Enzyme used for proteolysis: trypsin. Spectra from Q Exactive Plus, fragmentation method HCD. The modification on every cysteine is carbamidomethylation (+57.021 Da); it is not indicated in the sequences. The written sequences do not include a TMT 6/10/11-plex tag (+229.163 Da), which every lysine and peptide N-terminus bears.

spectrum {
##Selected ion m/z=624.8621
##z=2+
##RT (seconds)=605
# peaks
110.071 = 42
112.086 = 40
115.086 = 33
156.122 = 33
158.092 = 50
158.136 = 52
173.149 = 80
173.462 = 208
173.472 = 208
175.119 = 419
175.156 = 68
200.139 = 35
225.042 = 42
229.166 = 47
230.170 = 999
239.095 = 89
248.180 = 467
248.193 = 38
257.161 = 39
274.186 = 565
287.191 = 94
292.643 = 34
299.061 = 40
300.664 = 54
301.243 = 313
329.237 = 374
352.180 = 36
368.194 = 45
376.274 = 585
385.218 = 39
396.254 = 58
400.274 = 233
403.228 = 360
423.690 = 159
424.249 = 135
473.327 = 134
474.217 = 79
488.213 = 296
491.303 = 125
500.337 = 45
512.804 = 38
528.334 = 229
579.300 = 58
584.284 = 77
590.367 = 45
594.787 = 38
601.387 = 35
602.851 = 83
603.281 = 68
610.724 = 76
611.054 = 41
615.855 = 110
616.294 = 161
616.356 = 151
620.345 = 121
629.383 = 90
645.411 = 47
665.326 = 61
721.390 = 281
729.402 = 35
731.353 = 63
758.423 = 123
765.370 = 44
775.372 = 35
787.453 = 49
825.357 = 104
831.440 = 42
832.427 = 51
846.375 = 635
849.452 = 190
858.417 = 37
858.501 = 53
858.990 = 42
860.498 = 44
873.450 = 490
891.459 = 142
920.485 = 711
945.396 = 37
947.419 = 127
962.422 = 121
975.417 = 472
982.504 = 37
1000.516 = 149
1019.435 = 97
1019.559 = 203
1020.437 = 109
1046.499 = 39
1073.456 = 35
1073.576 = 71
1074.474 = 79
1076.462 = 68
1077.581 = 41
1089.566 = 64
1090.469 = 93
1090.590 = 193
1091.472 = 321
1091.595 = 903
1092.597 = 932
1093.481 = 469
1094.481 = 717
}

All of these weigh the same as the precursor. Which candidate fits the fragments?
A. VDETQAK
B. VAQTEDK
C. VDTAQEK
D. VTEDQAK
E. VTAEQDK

Best fit: B
The counts of b and y ions that match are 5 for A, 12 for B, 6 for C, 4 for D and 6 for E.

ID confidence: confident, 99%
What each peak is: 230.170 intact tag | 301.243 a1 | 329.237 b1 | 376.274 y1 | 400.274 b2 | 491.303 y2 | 500.337 a3 | 528.334 b3 | 601.387 a4 | 615.855 prec-H2O^2 | 616.356 prec-NH3^2 | 620.345 y3 | 629.383 b4 | 721.390 y4 | 758.423 b5 | 831.440 y5-H2O | 832.427 y5-NH3 | 849.452 y5 | 873.450 b6 | 920.485 y6